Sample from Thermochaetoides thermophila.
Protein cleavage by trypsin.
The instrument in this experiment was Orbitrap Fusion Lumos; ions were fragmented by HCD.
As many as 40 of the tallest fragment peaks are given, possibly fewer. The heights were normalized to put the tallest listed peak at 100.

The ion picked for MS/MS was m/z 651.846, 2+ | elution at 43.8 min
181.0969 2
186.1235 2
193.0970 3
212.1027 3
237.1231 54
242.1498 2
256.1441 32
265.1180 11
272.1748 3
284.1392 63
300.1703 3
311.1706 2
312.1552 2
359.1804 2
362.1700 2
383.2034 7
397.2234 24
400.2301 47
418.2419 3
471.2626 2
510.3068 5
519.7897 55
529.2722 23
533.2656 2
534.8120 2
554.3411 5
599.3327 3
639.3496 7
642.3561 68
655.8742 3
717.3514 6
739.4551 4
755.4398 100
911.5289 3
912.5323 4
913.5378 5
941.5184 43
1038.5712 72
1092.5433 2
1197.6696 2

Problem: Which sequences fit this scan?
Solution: TYPWLLEPGAR
Est. probability: 99%

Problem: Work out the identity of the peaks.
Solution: 400.2301 -> y4 | 529.2722 -> y5 +E | 642.3561 -> y6 +L | 755.4398 -> y7 +L | 941.5184 -> y8 +W | 471.2626 -> y8++ | 1038.5712 -> y9 +P | 519.7897 -> y9++ | 265.1180 -> b2 +TY | 362.1700 -> b3 +P | 383.2034 -> y4-NH3 | 237.1231 -> a2 | 256.1441 -> int. PW-CO | 272.1748 -> int. WL-CO | 284.1392 -> int. PW | 300.1703 -> int. WL | 397.2234 -> int. PWL | 510.3068 -> int. PWLL | 639.3496 -> int. PWLLE